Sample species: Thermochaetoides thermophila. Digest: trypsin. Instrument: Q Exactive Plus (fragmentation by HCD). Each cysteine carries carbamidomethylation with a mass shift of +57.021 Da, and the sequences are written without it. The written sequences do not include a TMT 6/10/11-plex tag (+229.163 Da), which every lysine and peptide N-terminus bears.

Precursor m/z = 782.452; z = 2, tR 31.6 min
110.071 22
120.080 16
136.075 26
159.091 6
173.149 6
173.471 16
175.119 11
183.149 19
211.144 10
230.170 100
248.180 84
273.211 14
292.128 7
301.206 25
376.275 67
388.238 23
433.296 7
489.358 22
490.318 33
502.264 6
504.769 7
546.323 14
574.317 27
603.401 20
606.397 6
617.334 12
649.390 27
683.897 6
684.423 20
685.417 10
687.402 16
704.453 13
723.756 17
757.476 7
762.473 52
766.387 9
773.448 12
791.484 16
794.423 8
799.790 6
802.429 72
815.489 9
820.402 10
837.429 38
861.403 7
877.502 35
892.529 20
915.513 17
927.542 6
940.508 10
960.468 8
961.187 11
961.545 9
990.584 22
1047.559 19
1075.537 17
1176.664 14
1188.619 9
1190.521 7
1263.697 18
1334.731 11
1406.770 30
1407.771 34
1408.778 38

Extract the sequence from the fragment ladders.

The precursor ion (m/z 782.452, charge 2+) has a neutral mass of 1562.889 Da.

The y ions, taken from the C-terminus, build up from water plus a proton (19.018):
y1 376.275: +357.257 = K(+229.16)
y2 489.358: +113.083 = L/I
y3 649.390: +160.032 = C(+57.02)
y4 762.473: +113.083 = L/I
y5 877.502: +115.029 = D
y6 990.584: +113.082 = L/I
y7 1176.664: +186.080 = W
y8 1263.697: +87.033 = S
What remains between the final y ion and the whole peptide (MH+)? 300.20 = A with the terminal +229.16

Starting from a proton (1.007), the b series reads from the N-terminus:
b1 301.206: +300.199 = A with the terminal +229.16
b2 388.238: +87.032 = S
b3 574.317: +186.079 = W
b4 687.402: +113.085 = L/I
b5 802.429: +115.027 = D
b6 915.513: +113.084 = L/I
b7 1075.537: +160.024 = C(+57.02)
b8 1188.619: +113.082 = L/I
Spacing between the final b ion and MH+ minus water: 357.27 = K(+229.16)

Peptide match ASWIDLCLK; calc. mass 1562.890 Da. The steps do not tell L from I, so the letters chosen there are not shown by the ladders.

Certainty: 99%
Peak assignments: 159.091 = imm W | 230.170 = whole tag | 273.211 = a1 | 301.206 = b1 | 376.275 = y1 | 388.238 = b2 | 489.358 = y2 | 546.323 = a3 | 574.317 = b3 | 649.390 = y3 | 687.402 = b4 | 762.473 = y4 | 773.448 = p-H2O++ | 802.429 = b5 | 877.502 = y5 | 915.513 = b6 | 990.584 = y6 | 1075.537 = b7 | 1176.664 = y7 | 1188.619 = b8 | 1263.697 = y8